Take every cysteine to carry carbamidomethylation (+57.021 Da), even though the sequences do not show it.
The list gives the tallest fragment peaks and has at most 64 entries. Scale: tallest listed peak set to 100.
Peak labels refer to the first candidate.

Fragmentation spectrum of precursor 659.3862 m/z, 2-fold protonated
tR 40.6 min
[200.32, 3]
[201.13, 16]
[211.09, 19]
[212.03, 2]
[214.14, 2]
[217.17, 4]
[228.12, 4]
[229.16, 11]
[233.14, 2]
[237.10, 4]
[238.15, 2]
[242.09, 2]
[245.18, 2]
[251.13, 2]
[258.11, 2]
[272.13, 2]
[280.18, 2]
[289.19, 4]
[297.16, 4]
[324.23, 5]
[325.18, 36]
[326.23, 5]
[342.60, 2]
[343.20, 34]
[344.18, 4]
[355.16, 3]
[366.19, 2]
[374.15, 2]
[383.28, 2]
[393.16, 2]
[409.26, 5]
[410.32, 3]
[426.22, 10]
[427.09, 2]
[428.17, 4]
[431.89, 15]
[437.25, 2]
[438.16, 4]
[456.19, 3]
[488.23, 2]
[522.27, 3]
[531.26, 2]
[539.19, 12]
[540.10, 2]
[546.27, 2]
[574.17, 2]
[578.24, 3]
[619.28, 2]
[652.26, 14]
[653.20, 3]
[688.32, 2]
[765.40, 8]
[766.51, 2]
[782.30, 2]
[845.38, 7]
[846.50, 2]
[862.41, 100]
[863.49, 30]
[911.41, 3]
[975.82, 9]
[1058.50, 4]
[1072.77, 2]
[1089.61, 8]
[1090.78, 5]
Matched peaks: 289.19 = y2 +NR; 426.22 = y3 +H; 539.19 = y4 +I; 652.26 = y5 +I; 765.40 = y6 +I; 862.41 = y7 +P; 431.89 = y7^2+; 975.82 = y8 +L; 1089.61 = y9 +N; 229.16 = b2 +EV; 343.20 = b3 +N; 456.19 = b4 +L; 272.13 = y2-17; 409.26 = y3-17; 522.27 = y4-17; 845.38 = y7-17; 211.09 = b2-18; 325.18 = b3-18; 438.16 = b4-18; 201.13 = a2; 428.17 = a4; 427.09 = y3 isotope; 540.10 = y4 isotope; 653.20 = y5 isotope; 766.51 = y6 isotope; 846.50 = y7-17 isotope; 863.49 = y7 isotope; 1090.78 = y9 isotope
Ranking: {"EVNLPIIIHNR": 0.99}
Chemical formula: C59H100N18O16
Calculated mass: 1316.7565 Da
Intensity explained: 80%
Cleavages seen: 8 of 10
Species: Bacillus subtilis
Neutral mass: 1316.758 Da
Order not fixed by the main ion series: E1-V2, N10-R11

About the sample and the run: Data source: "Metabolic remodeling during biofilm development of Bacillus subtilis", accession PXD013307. Sample origin: Bacillus subtilis subsp. subtilis NCIB 3610 = ATCC 6051 = DSM 10. Recorded for this sample: strain: NCIB 3610; material: pellicle biofilm cells; time: 28 h. The peptides come from proteins digested with trypsin. Note that fragmentation was by HCD. Fragment tolerance: 0.5 m/z.